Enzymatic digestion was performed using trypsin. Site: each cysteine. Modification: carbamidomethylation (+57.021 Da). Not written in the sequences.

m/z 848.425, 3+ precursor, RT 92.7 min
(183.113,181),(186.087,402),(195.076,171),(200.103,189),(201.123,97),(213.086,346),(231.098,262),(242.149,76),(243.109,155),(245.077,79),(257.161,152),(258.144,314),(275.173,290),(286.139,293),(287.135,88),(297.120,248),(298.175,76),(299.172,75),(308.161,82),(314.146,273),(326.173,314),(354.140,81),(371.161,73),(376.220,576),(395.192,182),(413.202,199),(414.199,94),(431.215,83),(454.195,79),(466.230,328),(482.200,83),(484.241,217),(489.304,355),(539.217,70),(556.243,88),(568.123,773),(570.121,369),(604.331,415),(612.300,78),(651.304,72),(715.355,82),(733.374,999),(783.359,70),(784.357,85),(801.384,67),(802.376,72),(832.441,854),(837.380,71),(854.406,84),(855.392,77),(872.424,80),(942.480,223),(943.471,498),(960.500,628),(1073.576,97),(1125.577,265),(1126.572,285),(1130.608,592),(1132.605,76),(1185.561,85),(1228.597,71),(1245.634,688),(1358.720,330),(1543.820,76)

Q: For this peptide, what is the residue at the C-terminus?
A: That is lysine (K).

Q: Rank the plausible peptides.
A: ETISAQNGAQGQLN[Deamidated]GLQVEDLTQK
Confidence: confident

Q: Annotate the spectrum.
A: 275.173 [y2 +QK]; 376.220 [y3 +T]; 489.304 [y4 +L]; 604.331 [y5 +D]; 733.374 [y6 +E]; 832.441 [y7 +V]; 960.500 [y8 +Q]; 1073.576 [y9 +L]; 1130.608 [y10 +G]; 1245.634 [y11 +N[Deamidated]]; 1358.720 [y12 +L]; 1543.820 [y14 +GQ]; 231.098 [b2 +ET]; 431.215 [b4 +IS]; 801.384 [b8]; 872.424 [b9 +A]; 1185.561 [b12 +QGQ]; 257.161 [y2-H2O]; 258.144 [y2-NH3]; 715.355 [y6-H2O]; 942.480 [y8-H2O]; 943.471 [y8-NH3]; 1228.597 [y11-NH3]; 213.086 [b2-H2O]; 326.173 [b3-H2O]; 413.202 [b4-H2O]; 484.241 [b5-H2O]; 612.300 [b6-H2O]; 783.359 [b8-H2O]; 784.357 [b8-NH3]; 854.406 [b9-H2O]; 855.392 [b9-NH3]; 183.113 [internal IS-H2O]; 186.087 [internal QG]; 200.103 [internal AQ]; 201.123 [internal IS]; 242.149 [internal QL]; 243.109 [internal QN]; 245.077 [internal ED]; 286.139 [internal LN[Deamidated]G]; 287.135 [internal SAQ]; 299.172 [internal GQL]; 314.146 [internal AQN]; 414.199 [internal GQLN[Deamidated]]

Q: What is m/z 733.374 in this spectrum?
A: The peak at m/z 733.374 belongs to y6, i.e. the last 6 residues (EDLTQK), charge 1+.